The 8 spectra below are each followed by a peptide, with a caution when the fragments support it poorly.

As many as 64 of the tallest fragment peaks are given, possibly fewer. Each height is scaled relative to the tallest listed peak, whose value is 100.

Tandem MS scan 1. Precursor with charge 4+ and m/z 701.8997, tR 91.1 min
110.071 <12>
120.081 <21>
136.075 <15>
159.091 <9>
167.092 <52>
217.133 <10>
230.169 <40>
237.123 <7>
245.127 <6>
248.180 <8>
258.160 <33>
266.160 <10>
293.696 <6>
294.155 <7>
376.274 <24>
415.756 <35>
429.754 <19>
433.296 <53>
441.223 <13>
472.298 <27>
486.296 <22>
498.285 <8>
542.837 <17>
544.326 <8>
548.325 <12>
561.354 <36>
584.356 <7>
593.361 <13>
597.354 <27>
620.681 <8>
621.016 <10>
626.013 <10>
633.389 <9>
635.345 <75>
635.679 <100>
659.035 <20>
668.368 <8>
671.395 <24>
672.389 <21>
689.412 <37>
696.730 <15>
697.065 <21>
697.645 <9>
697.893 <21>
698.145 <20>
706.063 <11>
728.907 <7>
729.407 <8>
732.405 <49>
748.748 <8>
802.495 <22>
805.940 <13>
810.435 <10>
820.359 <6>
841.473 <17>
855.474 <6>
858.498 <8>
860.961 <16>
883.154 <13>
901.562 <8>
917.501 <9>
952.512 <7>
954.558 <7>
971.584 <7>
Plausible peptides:
1. [TMT6plex]-ERVPFILTYDFVH[Carbamidomethyl]VIQQGK[TMT6plex] [0.90]
Assigned peaks: 635.679 [b13 3+ 13C] | 635.345 [b13 3+] | 433.296 [y2] | 732.405 [b10 2+] | 230.169 [whole tag] | 689.412 [y4] | 561.354 [y3] | 258.160 [b2 2+] | 597.354 [b3-NH3] | 671.395 [y9 2+] | 376.274 [y1] | 802.495 [y5] | 486.296 [b6 2+] | 120.081 [immonium F] | 697.893 [prec-NH3 4+ 13C] | 672.389 [y4-NH3] | 698.145 [prec-NH3 4+ 13C2] | 429.754 [b5 2+] | 542.837 [b7 2+] | 841.473 [b5-NH3] | 860.961 [y12 2+] | 136.075 [immonium Y] | 805.940 [b11 2+] | 593.361 [b8 2+] | 441.223 [internal-FVH[Carbamidomethyl]] | 110.071 [immonium H] | 548.325 [y7 2+] | 706.063 [b15 3+] | 810.435 [y11 2+] | 217.133 [internal-PF-CO] | 266.160 [internal-VH[Carbamidomethyl]-CO] | 697.645 [prec-NH3 4+] | 917.501 [y13 2+] | 901.562 [y6] | 498.285 [b2-NH3] | 748.748 [b16 3+] | 858.498 [b5] | 668.368 [b14 3+] | 544.326 [y3-NH3] | 729.407 [y10 2+ 13C] | 294.155 [internal-VH[Carbamidomethyl]] | 952.512 [b13 2+] | 971.584 [b6] | 584.356 [b8-H2O 2+] | 954.558 [b6-NH3] | 728.907 [y10 2+] | 245.127 [internal-PF] | 855.474 [b12 2+]

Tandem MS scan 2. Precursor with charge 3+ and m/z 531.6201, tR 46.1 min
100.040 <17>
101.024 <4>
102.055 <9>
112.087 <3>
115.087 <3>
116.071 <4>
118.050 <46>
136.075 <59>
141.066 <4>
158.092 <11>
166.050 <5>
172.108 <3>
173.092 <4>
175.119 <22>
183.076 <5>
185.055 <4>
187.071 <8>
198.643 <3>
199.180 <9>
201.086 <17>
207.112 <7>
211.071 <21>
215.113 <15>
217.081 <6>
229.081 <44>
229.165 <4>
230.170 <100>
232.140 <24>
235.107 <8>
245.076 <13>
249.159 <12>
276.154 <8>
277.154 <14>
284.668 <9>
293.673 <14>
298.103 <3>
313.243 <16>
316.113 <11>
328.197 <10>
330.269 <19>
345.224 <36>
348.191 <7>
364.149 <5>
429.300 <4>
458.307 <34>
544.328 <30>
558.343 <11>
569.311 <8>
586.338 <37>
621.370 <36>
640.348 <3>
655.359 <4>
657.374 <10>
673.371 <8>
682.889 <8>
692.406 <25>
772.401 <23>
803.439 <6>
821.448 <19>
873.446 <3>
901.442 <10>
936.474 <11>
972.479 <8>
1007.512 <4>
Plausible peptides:
1. [TMT6plex]-QK[Succinyl]ADEAYLIGR [0.85]
Assigned peaks: 230.170 [whole tag] | 136.075 [immonium Y] | 586.338 [b2] | 345.224 [y3] | 621.370 [y5] | 458.307 [y4] | 692.406 [y6] | 232.140 [y2] | 772.401 [b4] | 175.119 [y1] | 821.448 [y7] | 201.086 [internal-EA] | 215.113 [y2-NH3] | 293.673 [b2 2+] | 277.154 [internal-YL] | 245.076 [internal-DE] | 249.159 [internal-YL-CO] | 316.113 [internal-ADE] | 558.343 [a2] | 936.474 [y8] | 158.092 [y1-NH3] | 901.442 [b5] | 328.197 [y3-NH3] | 657.374 [b3] | 102.055 [immonium E] | 284.668 [b2-H2O 2+] | 187.071 [internal-AD] | 972.479 [b6] | 235.107 [internal-AY] | 569.311 [b2-NH3] | 207.112 [internal-AY-CO] | 348.191 [internal-AYL] | 803.439 [y7-H2O] | 217.081 [internal-DE-CO] | 183.076 [internal-EA-H2O] | 364.149 [internal-EAY] | 173.092 [internal-EA-CO] | 1007.512 [y9] | 298.103 [internal-ADE-H2O] | 112.087 [immonium R-NH3] | 640.348 [b3-NH3] | 873.446 [a5]

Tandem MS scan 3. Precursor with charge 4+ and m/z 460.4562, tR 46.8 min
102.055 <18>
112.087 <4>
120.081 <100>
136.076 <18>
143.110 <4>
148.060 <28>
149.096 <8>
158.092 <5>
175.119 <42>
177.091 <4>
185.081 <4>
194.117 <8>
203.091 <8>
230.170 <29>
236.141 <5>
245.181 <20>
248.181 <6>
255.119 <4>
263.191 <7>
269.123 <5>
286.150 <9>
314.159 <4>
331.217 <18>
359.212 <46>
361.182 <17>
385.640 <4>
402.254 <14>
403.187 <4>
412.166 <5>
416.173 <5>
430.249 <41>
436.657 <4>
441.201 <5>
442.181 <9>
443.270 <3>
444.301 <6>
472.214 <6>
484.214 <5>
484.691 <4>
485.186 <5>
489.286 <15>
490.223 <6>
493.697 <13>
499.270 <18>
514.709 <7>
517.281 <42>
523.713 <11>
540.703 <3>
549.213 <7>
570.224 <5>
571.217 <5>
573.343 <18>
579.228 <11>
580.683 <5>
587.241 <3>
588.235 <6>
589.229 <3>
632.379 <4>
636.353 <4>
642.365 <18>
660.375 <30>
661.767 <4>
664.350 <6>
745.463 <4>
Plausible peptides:
1. [TMT6plex]-EASFEYLQNEGER plus a calcium ion in place of two protons (+37.947 Da), site not determined [0.90]
Assigned peaks: 120.081 [immonium F] | 359.212 [b1] | 517.281 [b3] | 175.119 [y1] | 430.249 [b2] | 230.170 [whole tag] | 136.076 [immonium Y] | 331.217 [a1] | 499.270 [b3-H2O] | 102.055 [immonium E] | 361.182 [y3] | 489.286 [a3] | 402.254 [a2] | 523.713 [y8 2+] | 579.228 [y9-H2O 2+] | 442.181 [y7 2+] | 286.150 [y2-H2O] | 514.709 [y8-H2O 2+] | 588.235 [y9 2+] | 664.350 [b4] | 158.092 [y1-NH3] | 636.353 [a4] | 112.087 [immonium R-NH3] | 385.640 [y6 2+] | 661.767 [y10 2+]

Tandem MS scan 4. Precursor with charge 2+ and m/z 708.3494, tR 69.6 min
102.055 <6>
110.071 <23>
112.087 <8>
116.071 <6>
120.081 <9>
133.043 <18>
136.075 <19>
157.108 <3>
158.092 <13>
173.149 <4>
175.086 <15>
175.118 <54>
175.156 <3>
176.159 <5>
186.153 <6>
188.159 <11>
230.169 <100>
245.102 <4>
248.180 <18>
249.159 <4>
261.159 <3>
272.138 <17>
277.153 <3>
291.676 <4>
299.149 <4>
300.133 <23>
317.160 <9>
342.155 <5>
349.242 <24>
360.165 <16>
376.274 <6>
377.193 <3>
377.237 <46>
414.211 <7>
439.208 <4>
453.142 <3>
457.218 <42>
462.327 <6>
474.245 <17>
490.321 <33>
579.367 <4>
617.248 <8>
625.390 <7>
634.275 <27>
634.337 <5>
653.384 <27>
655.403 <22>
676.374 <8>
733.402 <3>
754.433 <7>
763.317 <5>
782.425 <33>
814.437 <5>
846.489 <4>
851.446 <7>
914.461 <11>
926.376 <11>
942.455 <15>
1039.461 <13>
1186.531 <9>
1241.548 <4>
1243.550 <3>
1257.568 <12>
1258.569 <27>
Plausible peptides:
1. [TMT6plex]-FLYEC[Carbamidomethyl]PW[Oxidation]R [0.75]
Assigned peaks: 230.169 [whole tag] | 175.118 [y1] | 377.237 [b1] | 457.218 [y3-NH3] | 490.321 [b2] | 782.425 [b4] | 653.384 [b3] | 634.275 [y4] | 349.242 [a1] | 300.133 [internal-PW[Oxidation]] | 136.075 [immonium Y] | 133.043 [immonium C(cam)] | 272.138 [internal-PW[Oxidation]-CO] | 474.245 [y3] | 360.165 [y2-NH3] | 942.455 [b5] | 158.092 [y1-NH3] | 1039.461 [y7] | 914.461 [a5] | 926.376 [y6] | 120.081 [immonium F] | 617.248 [y4-NH3] | 112.087 [immonium R-NH3] | 754.433 [a4] | 625.390 [a3] | 462.327 [a2] | 102.055 [immonium E] | 763.317 [y5] | 249.159 [internal-LY-CO] | 453.142 [internal-YEC[Carbamidomethyl]] | 157.108 [y1-H2O] | 377.193 [y2] | 277.153 [internal-LY]

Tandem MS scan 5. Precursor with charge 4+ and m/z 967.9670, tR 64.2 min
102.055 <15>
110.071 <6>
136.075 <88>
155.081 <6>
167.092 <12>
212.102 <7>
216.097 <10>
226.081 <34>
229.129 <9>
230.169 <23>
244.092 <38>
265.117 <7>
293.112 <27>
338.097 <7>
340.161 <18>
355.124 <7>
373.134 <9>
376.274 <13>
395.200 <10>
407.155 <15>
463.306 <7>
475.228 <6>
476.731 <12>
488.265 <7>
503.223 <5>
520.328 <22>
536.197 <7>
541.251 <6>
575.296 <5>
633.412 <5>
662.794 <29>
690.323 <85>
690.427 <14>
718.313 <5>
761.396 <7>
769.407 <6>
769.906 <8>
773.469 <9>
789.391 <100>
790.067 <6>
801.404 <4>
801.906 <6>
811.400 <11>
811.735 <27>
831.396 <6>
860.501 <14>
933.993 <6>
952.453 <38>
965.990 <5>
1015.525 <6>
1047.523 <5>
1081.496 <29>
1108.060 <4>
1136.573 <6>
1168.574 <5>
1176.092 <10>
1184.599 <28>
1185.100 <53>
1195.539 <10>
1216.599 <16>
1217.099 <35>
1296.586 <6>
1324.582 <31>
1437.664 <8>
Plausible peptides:
1. [TMT6plex]-SGNSDVYENEIPGGQYTNLHFQAH[Carbamidomethyl]SM[Oxidation]GLGSK[TMT6plex] [0.40]
2. [TMT6plex]-SGNSDVYENEIPGGQYTNLH[Carbamidomethyl]FQAHSM[Oxidation]GLGSK[TMT6plex] [0.30]
Assigned peaks for the leading candidate: 789.391 [b6] | 136.075 [immonium Y] | 690.323 [b5] | 1185.100 [y20-CH4SO 2+ 13C] | 952.453 [b7] | 244.092 [internal-EN] | 1217.099 [y20 2+ 13C] | 226.081 [internal-EN-H2O] | 1324.582 [b10] | 1081.496 [b8] | 1184.599 [y20-CH4SO 2+] | 811.735 [y20 3+ 13C] | 293.112 [internal-YE] | 230.169 [whole tag] | 520.328 [y3] | 340.161 [internal-PGGQ] | 1216.599 [y20 2+] | 407.155 [internal-YEN] | 102.055 [immonium E] | 690.427 [y5] | 860.501 [y7-CH4SO] | 376.274 [y1] | 811.400 [y20 3+] | 216.097 [internal-TN] | 1195.539 [b9] | 773.469 [y6-CH4SO] | 373.134 [internal-ENE] | 769.906 [y12-CH4SO 2+ 13C] | 1437.664 [b11] | 265.117 [internal-YT] | 212.102 [internal-PGG] | 463.306 [y2] | 488.265 [b3] | 536.197 [internal-YENE] | 761.396 [a6] | 355.124 [internal-ENE-H2O] | 541.251 [internal-FQAH[Carbamidomethyl]] | 110.071 [immonium H] | 155.081 [internal-PG] | 1296.586 [a10] | 801.906 [y12 2+ 13C] | 769.407 [y12-CH4SO 2+] | 633.412 [y4] | 503.223 [internal-PGGQY] | 575.296 [b4] | 801.404 [y12 2+]

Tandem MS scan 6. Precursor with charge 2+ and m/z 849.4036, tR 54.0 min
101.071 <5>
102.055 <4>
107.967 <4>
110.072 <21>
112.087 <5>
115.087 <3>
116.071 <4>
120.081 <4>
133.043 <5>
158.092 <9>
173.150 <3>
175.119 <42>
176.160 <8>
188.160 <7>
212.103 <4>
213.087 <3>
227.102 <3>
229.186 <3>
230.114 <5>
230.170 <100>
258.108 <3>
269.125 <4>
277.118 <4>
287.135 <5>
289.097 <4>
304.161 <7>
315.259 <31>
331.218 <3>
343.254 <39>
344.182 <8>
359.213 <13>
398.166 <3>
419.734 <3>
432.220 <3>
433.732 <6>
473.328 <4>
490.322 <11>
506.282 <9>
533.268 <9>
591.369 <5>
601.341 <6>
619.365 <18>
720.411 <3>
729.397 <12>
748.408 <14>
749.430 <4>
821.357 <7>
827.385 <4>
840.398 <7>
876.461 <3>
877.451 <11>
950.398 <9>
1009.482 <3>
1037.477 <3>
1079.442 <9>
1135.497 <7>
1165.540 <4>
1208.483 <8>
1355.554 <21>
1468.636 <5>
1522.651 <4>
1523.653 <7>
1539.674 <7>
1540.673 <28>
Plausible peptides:
1. [TMT6plex]-IFEEQ[Deamidated]C[Carbamidomethyl]QTQER [0.99]
Assigned peaks: 230.170 [whole tag] | 175.119 [y1] | 343.254 [b1] | 315.259 [a1] | 1355.554 [y10] | 619.365 [b3] | 748.408 [b4] | 490.322 [b2] | 877.451 [b5] | 950.398 [y7] | 533.268 [y4] | 158.092 [y1-NH3] | 1079.442 [y8] | 1208.483 [y9] | 304.161 [y2] | 840.398 [prec-H2O 2+] | 821.357 [y6] | 133.043 [immonium C(cam)] | 230.114 [internal-QT] | 101.071 [immonium Q] | 112.087 [immonium R-NH3] | 287.135 [y2-NH3] | 591.369 [a3] | 120.081 [immonium F] | 102.055 [immonium E] | 1165.540 [b7] | 289.097 [internal-C[Carbamidomethyl]Q] | 212.103 [internal-QT-H2O] | 277.118 [internal-FE] | 432.220 [y3] | 720.411 [a4] | 258.108 [internal-QE] | 1009.482 [a6] | 1037.477 [b6]

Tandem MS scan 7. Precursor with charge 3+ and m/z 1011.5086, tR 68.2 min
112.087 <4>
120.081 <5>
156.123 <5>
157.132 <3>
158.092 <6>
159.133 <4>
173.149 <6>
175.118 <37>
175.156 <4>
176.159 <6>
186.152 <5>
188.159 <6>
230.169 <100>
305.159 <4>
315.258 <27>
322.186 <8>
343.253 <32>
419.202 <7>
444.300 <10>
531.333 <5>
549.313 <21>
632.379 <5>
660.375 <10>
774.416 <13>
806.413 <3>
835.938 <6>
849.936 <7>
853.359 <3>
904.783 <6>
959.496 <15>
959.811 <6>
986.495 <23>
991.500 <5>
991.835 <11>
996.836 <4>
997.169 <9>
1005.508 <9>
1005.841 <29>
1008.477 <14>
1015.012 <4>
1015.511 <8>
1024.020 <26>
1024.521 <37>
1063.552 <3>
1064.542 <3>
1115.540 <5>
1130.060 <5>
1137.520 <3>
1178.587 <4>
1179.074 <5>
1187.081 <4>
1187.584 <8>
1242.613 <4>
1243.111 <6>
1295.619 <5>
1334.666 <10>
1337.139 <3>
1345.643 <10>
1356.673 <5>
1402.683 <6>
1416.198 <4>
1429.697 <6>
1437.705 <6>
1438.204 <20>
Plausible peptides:
1. [TMT6plex]-ITSENPDEGFK[TMT6plex]PSSGTVQELNFR, carrying a sodium ion in place of a proton (+21.982 Da) at an undetermined site [0.90]
Assigned peaks: 230.169 [whole tag] | 1024.521 [y16 2+ 13C] | 175.118 [y1] | 343.253 [b1] | 1005.841 [prec-NH3 3+] | 315.258 [a1] | 1024.020 [y16 2+] | 986.495 [b7] | 549.313 [y4] | 774.416 [b5] | 1345.643 [y22 2+] | 660.375 [b4] | 1334.666 [y12] | 444.300 [b2] | 1005.508 [prec-H2O 3+] | 1015.511 [y16-NH3 2+] | 1187.584 [y19 2+ 13C] | 322.186 [y2] | 419.202 [y3-NH3] | 849.936 [b11 2+] | 1243.111 [b19 2+ 13C] | 158.092 [y1-NH3] | 632.379 [a4] | 531.333 [b3] | 120.081 [immonium F] | 1130.060 [y18 2+] | 305.159 [y2-NH3] | 1187.081 [y19 2+] | 1242.613 [b19 2+] | 112.087 [immonium R-NH3] | 1015.012 [y16-H2O 2+] | 1337.139 [y22-NH3 2+] | 1137.520 [b8] | 1063.552 [y9] | 806.413 [y6]

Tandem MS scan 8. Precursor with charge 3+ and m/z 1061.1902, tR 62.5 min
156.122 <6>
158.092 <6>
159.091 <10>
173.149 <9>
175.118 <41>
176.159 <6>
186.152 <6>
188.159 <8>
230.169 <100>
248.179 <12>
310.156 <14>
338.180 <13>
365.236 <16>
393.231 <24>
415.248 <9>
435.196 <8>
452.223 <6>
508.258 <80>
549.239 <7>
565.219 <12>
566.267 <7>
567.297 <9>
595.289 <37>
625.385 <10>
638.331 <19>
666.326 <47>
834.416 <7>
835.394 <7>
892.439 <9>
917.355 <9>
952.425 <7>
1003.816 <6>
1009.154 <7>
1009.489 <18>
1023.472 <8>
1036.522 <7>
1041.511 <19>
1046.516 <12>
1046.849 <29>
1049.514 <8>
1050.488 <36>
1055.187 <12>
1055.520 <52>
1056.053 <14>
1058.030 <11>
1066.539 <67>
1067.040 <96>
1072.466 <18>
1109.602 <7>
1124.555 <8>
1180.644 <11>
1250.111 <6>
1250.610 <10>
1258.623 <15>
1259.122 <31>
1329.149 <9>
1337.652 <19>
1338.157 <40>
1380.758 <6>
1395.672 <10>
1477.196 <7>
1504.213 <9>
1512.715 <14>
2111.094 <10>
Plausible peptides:
1. [TMT6plex]-YDSAPATDGSGTALGWTVAWK[TMT6plex]NNYR with a sodium ion in place of a proton (+21.982 Da) (unlocalised) [0.90]
Assigned peaks: 230.169 [whole tag] | 508.258 [b2] | 1055.520 [prec-NH3 3+] | 666.326 [b4] | 175.118 [y1] | 1338.157 [y23 2+ 13C] | 595.289 [b3] | 1259.122 [y21 2+ 13C] | 393.231 [b1] | 638.331 [a4] | 1337.652 [y23 2+] | 1072.466 [b8] | 365.236 [a1] | 1258.623 [y21 2+] | 338.180 [y2] | 1055.187 [prec-H2O 3+] | 1180.644 [y7] | 1250.610 [y21-NH3 2+ 13C] | 159.091 [immonium W] | 1504.213 [b24 2+] | 567.297 [a3] | 1329.149 [y23-NH3 2+] | 435.196 [y3-NH3] | 1109.602 [y6] | 834.416 [b6] | 549.239 [y4-NH3] | 566.267 [y4] | 452.223 [y3] | 1380.758 [y9] | 1250.111 [y21-NH3 2+] | 158.092 [y1-NH3]

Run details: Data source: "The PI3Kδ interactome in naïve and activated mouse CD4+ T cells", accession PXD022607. Taxonomy: Mus musculus. Experimental condition: material: CD4+ T cell blasts; extract: streptavidin affinity purification; mixed: p110δ-AviTag vs control pull-down, unstimulated vs TCR-stimulated. The digest was prepared with trypsin. Instrument: Q Exactive Plus (fragmentation by HCD).